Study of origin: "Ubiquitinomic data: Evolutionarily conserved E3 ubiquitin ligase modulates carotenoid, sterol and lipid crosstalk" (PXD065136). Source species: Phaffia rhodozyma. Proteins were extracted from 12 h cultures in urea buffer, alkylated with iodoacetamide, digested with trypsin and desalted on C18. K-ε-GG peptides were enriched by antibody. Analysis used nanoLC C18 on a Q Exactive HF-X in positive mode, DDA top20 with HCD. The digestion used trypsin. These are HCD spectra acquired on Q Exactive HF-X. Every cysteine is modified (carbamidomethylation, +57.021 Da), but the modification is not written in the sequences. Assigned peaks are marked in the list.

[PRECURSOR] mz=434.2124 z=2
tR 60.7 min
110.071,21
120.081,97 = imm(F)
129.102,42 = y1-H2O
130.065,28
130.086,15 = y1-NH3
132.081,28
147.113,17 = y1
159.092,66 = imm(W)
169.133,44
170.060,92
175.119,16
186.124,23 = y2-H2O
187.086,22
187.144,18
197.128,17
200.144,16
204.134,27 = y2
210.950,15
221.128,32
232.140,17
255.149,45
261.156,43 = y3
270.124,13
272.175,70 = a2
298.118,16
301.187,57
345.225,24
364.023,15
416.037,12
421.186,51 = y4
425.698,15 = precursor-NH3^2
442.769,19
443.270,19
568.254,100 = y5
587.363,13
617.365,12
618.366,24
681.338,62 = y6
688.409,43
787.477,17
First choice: WIFCGGK
P(correct): 99%
Formula: C41H58N10O9S | Calculated mass: 866.4109 Da | Mass error: -0.7 ppm | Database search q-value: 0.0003 | Taxon: Phaffia rhodozyma | Order taken from the database: none